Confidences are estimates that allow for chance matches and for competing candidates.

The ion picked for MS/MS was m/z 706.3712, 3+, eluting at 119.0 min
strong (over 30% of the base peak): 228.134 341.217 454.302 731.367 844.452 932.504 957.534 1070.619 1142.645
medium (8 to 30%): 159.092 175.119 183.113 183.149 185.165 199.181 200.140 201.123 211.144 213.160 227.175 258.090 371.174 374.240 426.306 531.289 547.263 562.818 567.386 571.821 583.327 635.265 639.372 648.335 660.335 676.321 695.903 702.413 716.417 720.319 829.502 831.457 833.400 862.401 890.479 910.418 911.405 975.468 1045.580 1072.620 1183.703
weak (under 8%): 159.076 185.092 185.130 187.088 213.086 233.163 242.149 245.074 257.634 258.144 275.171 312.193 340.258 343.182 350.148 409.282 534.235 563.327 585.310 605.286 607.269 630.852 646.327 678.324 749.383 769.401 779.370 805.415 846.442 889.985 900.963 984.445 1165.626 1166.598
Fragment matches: 159.09 = imm. W; 258.14 = y2-NH3; 275.17 = y2; 374.24 = y3; 562.82 = y10-H2O++; 571.82 = y10++; 676.32 = b6; 702.41 = y6; 831.46 = y7; 862.40 = b7; 932.50 = y8; 975.47 = b8; 1045.58 = y9; 1142.65 = y10
Proposed peptide: AAPC[Carbamidomethyl]IYWLPLTESQIVQK
Probability correct: 99%
Chemical formula: C98H153N23O27S
Monoisotopic mass: 2116.1027 Da
Error: -5.2 ppm
Matched intensity: 19%
Bonds covered: 9 of 17
Observed mass: 2116.092 Da
Likely co-fragmented peptide: LNIIIIAEGAIDR, 2+, precursor 705.92. Ions: 175.12 = y1; 228.13 = b2; 341.22 = b3; 454.30 = b4; 531.29 = y5; 567.39 = b5; 660.34 = y6; 731.37 = y7; 844.45 = y8; 957.53 = y9; 1070.62 = y10; 1183.70 = y11

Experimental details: Material from Cricetulus griseus was analysed. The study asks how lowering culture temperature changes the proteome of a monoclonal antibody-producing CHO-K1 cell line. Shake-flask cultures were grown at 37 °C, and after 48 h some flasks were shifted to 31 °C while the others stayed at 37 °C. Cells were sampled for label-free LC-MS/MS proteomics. The sample: strain: CHO-K1 (monoclonal antibody producing); material: cells; medium: SFM-II; treatment: 37 °C (no shift). Digestion of the proteins employed trypsin. Spectra were recorded on Orbitrap Eclipse using HCD fragmentation.